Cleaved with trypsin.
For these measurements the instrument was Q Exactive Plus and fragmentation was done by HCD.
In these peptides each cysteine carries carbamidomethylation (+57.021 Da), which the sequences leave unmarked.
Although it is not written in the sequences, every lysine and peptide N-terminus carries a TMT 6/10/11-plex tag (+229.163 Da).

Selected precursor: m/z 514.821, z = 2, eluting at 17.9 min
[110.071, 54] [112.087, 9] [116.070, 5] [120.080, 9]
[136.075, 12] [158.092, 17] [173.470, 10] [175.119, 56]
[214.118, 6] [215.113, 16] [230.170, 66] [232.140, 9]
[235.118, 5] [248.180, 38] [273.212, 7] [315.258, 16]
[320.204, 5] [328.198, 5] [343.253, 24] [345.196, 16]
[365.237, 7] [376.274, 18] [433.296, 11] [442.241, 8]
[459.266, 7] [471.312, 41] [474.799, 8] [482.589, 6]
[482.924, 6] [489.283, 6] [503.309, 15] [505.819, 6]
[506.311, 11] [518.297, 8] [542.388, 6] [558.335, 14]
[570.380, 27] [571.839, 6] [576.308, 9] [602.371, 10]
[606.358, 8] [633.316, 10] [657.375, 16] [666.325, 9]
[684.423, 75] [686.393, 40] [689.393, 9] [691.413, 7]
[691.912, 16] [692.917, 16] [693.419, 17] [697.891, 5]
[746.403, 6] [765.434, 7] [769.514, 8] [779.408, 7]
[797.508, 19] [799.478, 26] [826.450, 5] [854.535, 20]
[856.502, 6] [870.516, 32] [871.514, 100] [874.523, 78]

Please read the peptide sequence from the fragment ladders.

The precursor has m/z 514.821 and charge 2+, which gives a neutral mass of 1027.627 Da.

In the y series, reading runs from the C-terminus and begins at water plus a proton (19.018):
y1 175.119: +156.101 = R
y2 232.140: +57.021 = G
y4 459.266: +227.126 = a gap that fits A + R, or L/I + N, or Q + V (order open)
y5 558.335: +99.069 = V
y6 686.393: +128.058 = Q
From the final y ion to the whole peptide (MH+): 342.24 = L/I with the terminal +229.16

Take a proton (1.007) as the start and read the b series from the N-terminus:
b1 343.253: +342.246 = L/I with the terminal +229.16
b2 471.312: +128.059 = Q
b3 570.380: +99.068 = V
b4 684.423: +114.043 = N
b5 797.508: +113.085 = L/I
b6 854.535: +57.027 = G
From the final b ion to the whole peptide (MH+ minus water): 156.09 = R

Assigned peptide LQVNIGR, theoretical mass 1027.634 Da. Telling L from I takes more than these masses.

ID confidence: 0.99
Annotation:
y1	175.119
y2	232.140
y4	459.266
y5	558.335
y6	686.393
b1	343.253
b2	471.312
b3	570.380
b4	684.423
b5	797.508
b6	854.535
y1-17	158.092
y2-17	215.113
y3-17	328.198
y4-17	442.241
a1	315.258
a3	542.388
a5	769.514
parent-18(2+)	505.819
parent-17(2+)	506.311
imm(R-17)	112.087
intact tag	230.170